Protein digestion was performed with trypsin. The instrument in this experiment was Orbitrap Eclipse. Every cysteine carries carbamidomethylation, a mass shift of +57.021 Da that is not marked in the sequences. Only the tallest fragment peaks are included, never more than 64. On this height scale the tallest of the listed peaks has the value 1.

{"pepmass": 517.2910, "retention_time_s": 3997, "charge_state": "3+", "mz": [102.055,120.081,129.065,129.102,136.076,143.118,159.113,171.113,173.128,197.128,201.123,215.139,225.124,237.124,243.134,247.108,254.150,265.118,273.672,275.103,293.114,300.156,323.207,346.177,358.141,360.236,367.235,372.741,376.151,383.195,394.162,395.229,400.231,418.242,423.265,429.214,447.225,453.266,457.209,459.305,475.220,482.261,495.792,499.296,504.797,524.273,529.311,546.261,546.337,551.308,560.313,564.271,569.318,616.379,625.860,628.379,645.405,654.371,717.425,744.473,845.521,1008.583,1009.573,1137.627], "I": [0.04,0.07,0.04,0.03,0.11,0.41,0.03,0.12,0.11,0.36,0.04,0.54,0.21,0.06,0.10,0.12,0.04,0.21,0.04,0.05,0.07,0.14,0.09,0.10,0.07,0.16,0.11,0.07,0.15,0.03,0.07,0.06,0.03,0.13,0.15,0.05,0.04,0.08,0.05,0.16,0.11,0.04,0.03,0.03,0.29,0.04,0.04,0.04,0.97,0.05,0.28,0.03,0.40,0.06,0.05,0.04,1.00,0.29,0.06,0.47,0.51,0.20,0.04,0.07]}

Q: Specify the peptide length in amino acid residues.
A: 14 residues long.

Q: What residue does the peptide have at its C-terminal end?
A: Lysine, written K.

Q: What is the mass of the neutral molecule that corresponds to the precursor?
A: 1548.851 Da, which is the difference m/z − 1.00728 multiplied by 3.

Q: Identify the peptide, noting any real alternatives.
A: ELGLEYTVVSVGRK
Posterior probability: 0.99
Next best: none close

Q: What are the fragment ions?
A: y3 at 360.24, y4 at 459.31, y5 at 546.34, y5++ at 273.67, y6 at 645.41, y6++ at 323.21, y7 at 744.47, y7++ at 372.74, y8 at 845.52, y8++ at 423.27, y9 at 1008.58, y9++ at 504.80, y10 at 1137.63, y10++ at 569.32, y11++ at 625.86, y12++ at 654.37, b2 at 243.13, b3 at 300.16, y1-H2O at 129.10, y5-NH3 at 529.31, y6-NH3 at 628.38, y9-H2O++ at 495.79, y10-H2O++ at 560.31, b2-H2O at 225.12, b4-H2O at 395.23, b5-H2O at 524.27, a1 at 102.06, a2 at 215.14, internal-LG-CO at 143.12, internal-LG at 171.11, internal-TV-CO at 173.13, internal-TV at 201.12, internal-YT-CO at 237.12, internal-YT-H2O at 247.11, internal-YT at 265.12, internal-EY-H2O at 275.10, internal-EY at 293.11, internal-EYT-H2O at 376.15, internal-EYT at 394.16, internal-SVGR at 400.23, imm. Y at 136.08

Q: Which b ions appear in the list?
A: b2 and b3.

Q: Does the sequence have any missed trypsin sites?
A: 1 found, after R13.